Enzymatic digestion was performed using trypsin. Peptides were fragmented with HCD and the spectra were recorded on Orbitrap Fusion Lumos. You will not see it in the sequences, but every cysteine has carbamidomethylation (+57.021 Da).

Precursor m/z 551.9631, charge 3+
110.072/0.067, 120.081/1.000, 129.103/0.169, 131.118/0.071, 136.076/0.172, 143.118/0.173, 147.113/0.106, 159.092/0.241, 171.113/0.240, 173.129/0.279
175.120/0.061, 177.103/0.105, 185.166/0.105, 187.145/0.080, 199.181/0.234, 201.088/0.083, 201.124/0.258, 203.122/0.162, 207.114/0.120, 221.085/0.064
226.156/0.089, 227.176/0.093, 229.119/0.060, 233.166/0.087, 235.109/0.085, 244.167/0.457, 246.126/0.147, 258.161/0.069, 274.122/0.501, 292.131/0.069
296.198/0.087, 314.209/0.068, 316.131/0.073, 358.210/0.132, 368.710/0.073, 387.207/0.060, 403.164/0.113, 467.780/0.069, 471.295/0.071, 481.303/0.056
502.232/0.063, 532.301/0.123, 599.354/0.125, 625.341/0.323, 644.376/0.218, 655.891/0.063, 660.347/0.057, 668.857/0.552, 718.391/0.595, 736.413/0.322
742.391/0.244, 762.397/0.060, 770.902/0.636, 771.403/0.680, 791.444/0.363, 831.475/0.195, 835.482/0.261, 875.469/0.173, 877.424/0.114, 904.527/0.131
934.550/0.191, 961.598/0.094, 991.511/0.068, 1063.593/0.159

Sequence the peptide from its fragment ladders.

With m/z 551.9631 and charge 3+, the precursor has a neutral mass of 1652.867 Da.

y ladder, read from the C-terminal end, beginning with water plus a proton (19.018):
y1 147.113: +128.095 = K
y2 244.167: +97.054 = P
y3 358.210: +114.043 = N
y4 471.295: +113.085 = L/I
y5 599.354: +128.059 = Q
y6 736.413: +137.059 = H
y7 835.482: +99.069 = V
y8 934.550: +99.068 = V
y9 1063.593: +129.043 = E
Intact peptide (MH+) less the final y ion: 590.28 = an unread stretch

Partial sequence: [590.28]EVVHQLNPK. I and L are not distinguished.

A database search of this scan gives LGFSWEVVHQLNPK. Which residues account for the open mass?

590.28 Da is LGFSW, whose residues add up to 590.285.
The whole peptide comes to 1652.867 Da, against 1652.867 measured.

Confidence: firm, 99%
What each peak is: 120.081 is F immonium | 771.403 is y13++ isotope | 770.902 is y13++ | 668.857 is y11++ | 274.122 is internal SW | 244.167 is y2 | 625.341 is y10++ | 736.413 is y6 | 835.482 is y7 | 201.124 is internal EV-CO | 742.391 is y12++ | 159.092 is W immonium | 171.113 is b2 | 934.550 is y8 | 143.118 is a2 | 129.103 is y1-H2O | 1063.593 is y9 | 246.126 is internal SW-CO | 358.210 is y3 | 599.354 is y5 | 532.301 is y9++ | 207.114 is internal FS-CO | 403.164 is internal SWE | 147.113 is y1 | 226.156 is y2-H2O | 235.109 is internal FS | 316.131 is internal WE | 368.710 is y6++ | 471.295 is y4 | 292.131 is internal GFS | 467.780 is y8++ | 110.072 is H immonium | 502.232 is internal SWEV | 229.119 is internal EV | 387.207 is b4-H2O | 660.347 is y11-NH3++